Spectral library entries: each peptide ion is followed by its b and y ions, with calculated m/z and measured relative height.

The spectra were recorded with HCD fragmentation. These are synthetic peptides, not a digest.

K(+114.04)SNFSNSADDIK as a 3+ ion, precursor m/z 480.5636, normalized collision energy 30
```
648.320|100.0% = y6
591.289|98.0% = b4
260.197|89.0% = y2
444.220|85.0% = b3
561.288|85.0% = y5
762.363|85.0% = y7
490.251|68.0% = y4
147.113|55.0% = y1
678.321|23.0% = b5
849.395|21.0% = y8
330.177|20.0% = b2
375.224|18.0% = y3
792.363|12.0% = b6
339.664|9.0% = b5++
324.664|6.0% = y6++
879.396|5.0% = b7
996.463|5.0% = y9
```

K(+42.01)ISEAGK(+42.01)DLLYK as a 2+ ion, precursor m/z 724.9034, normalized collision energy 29
```
1165.610|100.0% = y10
284.197|25.0% = b2
949.535|21.0% = y8
878.498|20.0% = y7
1078.578|14.0% = y9
147.113|11.0% = y1
371.229|10.0% = b3
310.176|9.0% = y2
1278.694|7.0% = y11
423.260|6.0% = y3
651.371|6.0% = y5
536.344|5.0% = y4
500.271|3.0% = b4
821.477|2.0% = y6
```

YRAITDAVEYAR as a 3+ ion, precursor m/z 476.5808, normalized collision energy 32
```
538.262|100.0% = y4
720.367|71.0% = b6
791.405|61.0% = b7
409.219|43.0% = y3
637.330|24.0% = y5
175.119|20.0% = y1
504.293|11.0% = b4
246.156|10.0% = y2
890.473|7.0% = b8
708.367|6.0% = y6
391.209|5.0% = b3
320.172|4.0% = b2
605.341|4.0% = b5
823.394|4.0% = y7
1019.516|3.0% = b9
303.174|2.0% = b5++
360.687|2.0% = b6++
396.206|2.0% = b7++
319.169|1.0% = y5++
924.442|1.0% = y8
```

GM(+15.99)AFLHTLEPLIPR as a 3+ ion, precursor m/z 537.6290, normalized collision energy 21
```
298.200|100.0% = y5++
595.393|50.0% = y5
703.911|46.0% = y12++
508.747|33.0% = b9++
205.064|26.0% = b2
538.317|19.0% = y9++
668.393|12.0% = y11++
1016.487|12.0% = b9
272.172|10.0% = y2
276.101|9.0% = b3
444.226|8.0% = b8++
385.256|7.0% = y3
724.435|7.0% = y6
594.859|6.0% = y10++
498.340|5.0% = y4
362.721|3.0% = y6++
557.273|3.0% = b10++
887.444|3.0% = b8
387.684|2.0% = b7++
423.170|2.0% = b4
613.816|2.0% = b11++
837.519|1.0% = y7
938.567|1.0% = y8
```

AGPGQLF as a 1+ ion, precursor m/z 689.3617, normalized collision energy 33
```
283.140|100.0% = b4
561.303|34.0% = y5
411.199|24.0% = b5
524.283|13.0% = b6
166.086|11.0% = y1
226.119|5.0% = b3
618.325|4.0% = y6
407.229|3.0% = y3
279.170|2.0% = y2
```

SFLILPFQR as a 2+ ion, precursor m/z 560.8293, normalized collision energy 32
```
547.299|100.0% = y4
660.383|85.0% = y5
235.108|68.0% = b2
773.467|61.0% = y6
348.192|60.0% = b3
886.551|36.0% = y7
461.276|13.0% = b4
175.119|6.0% = y1
303.178|6.0% = y2
330.695|5.0% = y5++
274.153|4.0% = y4++
450.246|2.0% = y3
574.360|1.0% = b5
```

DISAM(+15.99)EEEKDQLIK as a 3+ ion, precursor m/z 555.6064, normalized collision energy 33
```
718.851|100.0% = y12++
147.113|27.8% = y1
229.118|27.8% = b2
639.816|25.0% = y10++
260.197|16.7% = y2
675.334|16.7% = y11++
501.340|8.3% = y4
616.366|8.3% = y5
873.504|8.3% = y7
1131.589|8.3% = y9
373.281|5.6% = y3
744.461|5.6% = y6
1002.547|5.6% = y8
566.298|2.8% = y9++
```

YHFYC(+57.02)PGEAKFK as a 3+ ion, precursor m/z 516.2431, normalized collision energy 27
```
388.719|100.0% = y7++
301.130|91.0% = b2
776.430|76.0% = y7
623.800|43.0% = y10++
448.198|42.0% = b3
493.313|40.0% = y4
771.292|40.0% = b5
679.377|35.0% = y6
611.261|34.0% = b4
468.734|29.0% = y8++
622.356|25.0% = y5
386.150|17.0% = b5++
294.181|15.0% = y2
147.113|10.0% = y1
422.276|10.0% = y3
692.329|10.0% = y11++
463.187|9.0% = b7++
550.266|9.0% = y9++
936.461|7.0% = y8
247.160|6.0% = y4++
925.366|5.0% = b7
434.676|4.0% = b6++
527.708|3.0% = b8++
700.808|3.0% = b11++
311.682|2.0% = y5++
1054.409|2.0% = b8
1099.524|1.0% = y9
1125.446|1.0% = b9
```